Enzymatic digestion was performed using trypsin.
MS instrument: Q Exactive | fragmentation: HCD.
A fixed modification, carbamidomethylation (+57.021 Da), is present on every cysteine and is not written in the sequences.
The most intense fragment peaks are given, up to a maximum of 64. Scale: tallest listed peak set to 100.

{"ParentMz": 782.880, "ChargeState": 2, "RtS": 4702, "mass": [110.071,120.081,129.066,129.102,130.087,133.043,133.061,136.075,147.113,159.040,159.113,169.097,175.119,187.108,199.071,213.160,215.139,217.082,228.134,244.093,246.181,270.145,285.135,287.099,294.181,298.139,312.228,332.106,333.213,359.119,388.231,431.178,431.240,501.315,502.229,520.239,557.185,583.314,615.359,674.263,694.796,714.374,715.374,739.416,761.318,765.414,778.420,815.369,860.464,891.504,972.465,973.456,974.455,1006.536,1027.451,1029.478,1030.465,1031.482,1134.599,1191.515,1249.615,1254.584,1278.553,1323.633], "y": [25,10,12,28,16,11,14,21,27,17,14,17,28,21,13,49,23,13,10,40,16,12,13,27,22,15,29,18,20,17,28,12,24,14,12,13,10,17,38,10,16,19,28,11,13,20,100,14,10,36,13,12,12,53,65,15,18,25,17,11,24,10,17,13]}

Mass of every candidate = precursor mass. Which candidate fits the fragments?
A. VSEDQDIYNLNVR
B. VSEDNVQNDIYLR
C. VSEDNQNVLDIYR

Choice A, VSEDQDIYNLNVR.

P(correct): 99%
Ion assignments: 175.119 [y(1)]; 388.231 [y(3)]; 501.315 [y(4)]; 615.359 [y(5)]; 778.420 [y(6)]; 891.504 [y(7)]; 1006.536 [y(8)]; 1134.599 [y(9)]; 1249.615 [y(10)]; 187.108 [b(2)]; 431.178 [b(4)]; 674.263 [b(6)]; 169.097 [b(2)-H2O]; 298.139 [b(3)-H2O]; 159.113 [a(2)]; 359.119 [int. DQD]; 520.239 [int. QDIY]; 136.075 [imm(Y)]